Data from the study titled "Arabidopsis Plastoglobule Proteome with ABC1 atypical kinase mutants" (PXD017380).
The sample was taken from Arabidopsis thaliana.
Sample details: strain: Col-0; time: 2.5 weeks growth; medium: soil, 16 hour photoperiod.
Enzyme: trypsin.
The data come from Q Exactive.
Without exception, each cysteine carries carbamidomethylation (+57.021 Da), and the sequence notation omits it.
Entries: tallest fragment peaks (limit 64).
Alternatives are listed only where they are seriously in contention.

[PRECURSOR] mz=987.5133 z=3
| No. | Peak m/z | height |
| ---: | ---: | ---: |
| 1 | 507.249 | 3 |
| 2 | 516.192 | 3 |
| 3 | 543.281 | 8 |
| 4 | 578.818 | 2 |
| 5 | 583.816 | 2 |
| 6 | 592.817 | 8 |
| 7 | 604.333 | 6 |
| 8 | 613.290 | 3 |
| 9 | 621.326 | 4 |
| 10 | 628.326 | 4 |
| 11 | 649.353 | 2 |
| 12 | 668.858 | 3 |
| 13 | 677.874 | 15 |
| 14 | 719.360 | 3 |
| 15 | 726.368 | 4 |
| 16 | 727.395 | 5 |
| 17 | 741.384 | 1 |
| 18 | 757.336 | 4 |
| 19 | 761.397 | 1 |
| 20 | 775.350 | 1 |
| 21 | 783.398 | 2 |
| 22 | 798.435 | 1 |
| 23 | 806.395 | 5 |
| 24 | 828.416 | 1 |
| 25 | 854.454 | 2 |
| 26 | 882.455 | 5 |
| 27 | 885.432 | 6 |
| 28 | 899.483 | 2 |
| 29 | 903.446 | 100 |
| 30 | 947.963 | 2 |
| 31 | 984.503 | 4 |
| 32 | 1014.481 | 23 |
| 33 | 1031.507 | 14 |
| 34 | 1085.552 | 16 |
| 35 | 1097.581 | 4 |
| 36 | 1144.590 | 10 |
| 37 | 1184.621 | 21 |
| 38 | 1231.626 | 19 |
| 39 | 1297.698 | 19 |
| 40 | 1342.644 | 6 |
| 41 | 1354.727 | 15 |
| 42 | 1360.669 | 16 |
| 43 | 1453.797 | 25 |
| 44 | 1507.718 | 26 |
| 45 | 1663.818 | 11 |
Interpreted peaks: y10-H2O++ (507.249), PSDTD internal (516.192), b10++ (543.281), b11-H2O++ (583.816), b11++ (592.817), y6 (604.333), PETGEV internal (613.290), b12++ (649.353), b13-H2O++ (668.858), b13++ (677.874), y7 (719.360), b14++ (727.395), b7 (798.435), y8 (806.395), b8-NH3 (882.455), y9-H2O (885.432), b8 (899.483), y9 (903.446), y10-NH3 (1014.481), y10 (1031.507), b10 (1085.552), y11 (1144.590), b11 (1184.621), y12 (1231.626), b12 (1297.698), y13-H2O (1342.644), b13 (1354.727), y13 (1360.669), b14 (1453.797), y14 (1507.718), y16 (1663.818)
Proposed peptide: VTK(fo)SKPETGEVIGVFESLQPSDTDLGAK
Probability: 0.45
Other candidates: VTKSK(fo)PETGEVIGVFESLQPSDTDLGAK (confidence 0.40)
Taxon: Arabidopsis thaliana
Measured neutral mass: 2959.518 Da